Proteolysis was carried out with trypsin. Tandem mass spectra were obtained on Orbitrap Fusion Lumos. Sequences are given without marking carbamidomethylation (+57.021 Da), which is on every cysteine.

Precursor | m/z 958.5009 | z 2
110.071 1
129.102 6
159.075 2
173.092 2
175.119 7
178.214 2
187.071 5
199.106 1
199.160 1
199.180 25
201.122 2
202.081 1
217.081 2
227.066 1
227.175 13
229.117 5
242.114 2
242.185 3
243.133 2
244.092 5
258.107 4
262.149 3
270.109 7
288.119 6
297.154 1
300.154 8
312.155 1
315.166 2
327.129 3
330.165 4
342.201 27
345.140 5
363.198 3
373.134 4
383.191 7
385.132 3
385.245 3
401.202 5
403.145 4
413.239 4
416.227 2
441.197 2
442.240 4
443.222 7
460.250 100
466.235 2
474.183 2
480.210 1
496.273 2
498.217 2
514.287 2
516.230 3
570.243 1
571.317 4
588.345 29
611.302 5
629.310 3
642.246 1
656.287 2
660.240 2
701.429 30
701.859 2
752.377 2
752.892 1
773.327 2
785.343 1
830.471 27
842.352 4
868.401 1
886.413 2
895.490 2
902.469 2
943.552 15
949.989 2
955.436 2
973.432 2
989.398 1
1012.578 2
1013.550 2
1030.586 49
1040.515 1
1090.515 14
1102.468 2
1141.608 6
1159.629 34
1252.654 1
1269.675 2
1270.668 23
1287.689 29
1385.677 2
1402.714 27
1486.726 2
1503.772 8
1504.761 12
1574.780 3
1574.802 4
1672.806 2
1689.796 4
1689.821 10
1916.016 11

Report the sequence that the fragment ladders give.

The precursor has m/z 958.5009 and charge 2+, which gives a neutral mass of 1914.987 Da.

From a start of water plus a proton (19.018), the y ions read from the C-terminal end:
y1 175.119: +156.101 = R
y2 262.149: +87.030 = S
y3 363.198: +101.049 = T
y4 460.250: +97.052 = P
y5 588.345: +128.095 = K
y6 701.429: +113.084 = L/I
y7 830.471: +129.042 = E
y8 943.552: +113.081 = L/I
y9 1030.586: +87.034 = S
y10 1159.629: +129.043 = E
y11 1287.689: +128.060 = Q
y12 1402.714: +115.025 = D
y13 1503.772: +101.058 = T
y14 1574.802: +71.030 = A
y15 1689.821: +115.019 = D
From the final y ion to the full peptide (MH+): 226.17 = a mass that would fit L/I + L/I

Stepping through the b ions from the N-terminus, beginning from a proton (1.007):
b2 227.175: +226.168 = a mass that would fit L/I + L/I
b3 342.201: +115.026 = D
b4 413.239: +71.038 = A
b5 514.287: +101.048 = T
b6 629.310: +115.023 = D
b8 886.413: +257.103 = a gap that fits A + W, or C(+57.02) + P, or E + Q (order open)

Reading, N- to C-terminus: {226.168}DATDQESLELKPTSR (unresolved stretches are given as masses). I and L are not distinguished.

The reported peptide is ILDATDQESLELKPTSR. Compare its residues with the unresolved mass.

- IL: calculated 226.168, observed 226.168
Calculated mass 1914.990 Da; observed 1914.987 Da.

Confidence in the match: firm
Fragment annotation: internal DA-CO = 159.075, internal AT = 173.092, y1 = 175.119, internal DA = 187.071, internal PT = 199.106, a2 = 199.180, internal SL = 201.122, internal TD = 217.081, b2 = 227.175, internal LD = 229.117, internal LK = 242.185, internal LE = 243.133, internal DQ = 244.092, internal QE = 258.107, y2 = 262.149, internal DAT-H2O = 270.109, internal DAT = 288.119, internal LDA = 300.154, internal ESL-H2O = 312.155, internal TDQ-H2O = 327.129, internal ESL = 330.165, b3 = 342.201, internal TDQ = 345.140, y3 = 363.198, internal DQE = 373.134, a4 = 385.245, internal LDAT = 401.202, internal DATD = 403.145, b4 = 413.239, y4-H2O = 442.240, y4-NH3 = 443.222, y4 = 460.250, internal TDQE = 474.183, b5-H2O = 496.273, b5 = 514.287, y5-NH3 = 571.317, y5 = 588.345, b6-H2O = 611.302, b6 = 629.310, y6 = 701.429, y12^2+ = 701.859, y13^2+ = 752.377, y7 = 830.471, b8-H2O = 868.401, b8 = 886.413, y8 = 943.552, parent-NH3^2+ = 949.989, b9-H2O = 955.436, y9-H2O = 1012.578, y9-NH3 = 1013.550, y9 = 1030.586, y10-H2O = 1141.608, y10 = 1159.629, y11-H2O = 1269.675, y11-NH3 = 1270.668, y11 = 1287.689, y12-NH3 = 1385.677, y12 = 1402.714, y13-NH3 = 1486.726, y13 = 1503.772, y14 = 1574.802, y15-NH3 = 1672.806, y15 = 1689.821